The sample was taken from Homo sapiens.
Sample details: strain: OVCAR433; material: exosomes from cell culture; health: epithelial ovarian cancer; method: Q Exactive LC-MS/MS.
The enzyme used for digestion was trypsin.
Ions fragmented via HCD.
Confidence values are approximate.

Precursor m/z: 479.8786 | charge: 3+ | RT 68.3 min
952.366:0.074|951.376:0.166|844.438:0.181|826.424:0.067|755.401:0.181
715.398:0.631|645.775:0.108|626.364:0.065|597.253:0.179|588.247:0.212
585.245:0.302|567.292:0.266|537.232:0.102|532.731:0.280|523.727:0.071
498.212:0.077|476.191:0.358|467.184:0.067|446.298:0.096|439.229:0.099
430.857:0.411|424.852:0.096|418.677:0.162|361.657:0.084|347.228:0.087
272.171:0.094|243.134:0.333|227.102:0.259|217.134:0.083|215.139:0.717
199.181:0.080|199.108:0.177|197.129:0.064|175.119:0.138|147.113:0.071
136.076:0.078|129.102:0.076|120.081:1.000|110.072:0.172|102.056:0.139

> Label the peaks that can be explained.
immonium F 120.08; int(EL-CO) 215.14; y11³⁺ 430.86; y8²⁺ 476.19; int(EL) 243.13; y4 585.25; y9²⁺ 532.73; int(PE) 227.10; y10-H2O²⁺ 588.25; y10²⁺ 597.25; int(PE-CO) 199.11; immonium H 110.07; y8 951.38; y7²⁺ 418.68; immonium E 102.06; y1 175.12; y11²⁺ 645.78; y5²⁺ 361.66; a2 217.13; immonium Y 136.08; y3 498.21; y9-H2O²⁺ 523.73; y8-H2O²⁺ 467.18

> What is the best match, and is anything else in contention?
{"FPELN[Deamidated]GGHSYC[Carbamidomethyl]R": "99%"}